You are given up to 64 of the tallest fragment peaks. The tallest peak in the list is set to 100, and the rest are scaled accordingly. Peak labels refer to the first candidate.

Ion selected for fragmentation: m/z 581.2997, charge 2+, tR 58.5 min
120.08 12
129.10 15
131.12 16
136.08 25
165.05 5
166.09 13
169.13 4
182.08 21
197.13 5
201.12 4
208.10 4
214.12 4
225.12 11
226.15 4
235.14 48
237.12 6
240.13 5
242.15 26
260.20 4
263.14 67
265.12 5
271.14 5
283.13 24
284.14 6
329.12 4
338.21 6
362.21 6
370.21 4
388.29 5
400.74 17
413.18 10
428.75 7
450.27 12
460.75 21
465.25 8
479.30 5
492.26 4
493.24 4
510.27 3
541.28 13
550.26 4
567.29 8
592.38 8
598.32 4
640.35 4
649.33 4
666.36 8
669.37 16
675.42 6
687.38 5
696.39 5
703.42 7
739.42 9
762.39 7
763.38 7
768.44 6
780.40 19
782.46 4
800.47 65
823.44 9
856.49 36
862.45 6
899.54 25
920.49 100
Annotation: 136.08 -> Imm-Y, 182.08 -> y1, 265.12 -> y2-H2O, 283.13 -> y2, 492.26 -> b5-H2O, 493.24 -> b5-NH3, 510.27 -> b5, 550.26 -> b6-NH3, 567.29 -> b6, 649.33 -> b7-NH3, 666.36 -> b7, 762.39 -> b8-H2O, 763.38 -> b8-NH3, 780.40 -> b8, 862.45 -> b9-NH3
Match: QQGPVGVNVTY
Confidence: very high
Mods: none; Calculated monoisotopic mass: 1160.5826 Da; Mass error: +1.9 ppm; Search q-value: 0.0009; Measured neutral mass: 1160.585 Da; Order not shown by the fragments: Q1-V5

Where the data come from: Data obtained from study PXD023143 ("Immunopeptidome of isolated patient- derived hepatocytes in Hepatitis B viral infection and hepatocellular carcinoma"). The sample was sourced from Homo sapiens. Sample conditions: extract: HLA-I bound peptides (immunoprecipitation). The peptides were not produced by a protease digestion step. Spectra from Orbitrap Fusion Lumos, fragmentation method HCD.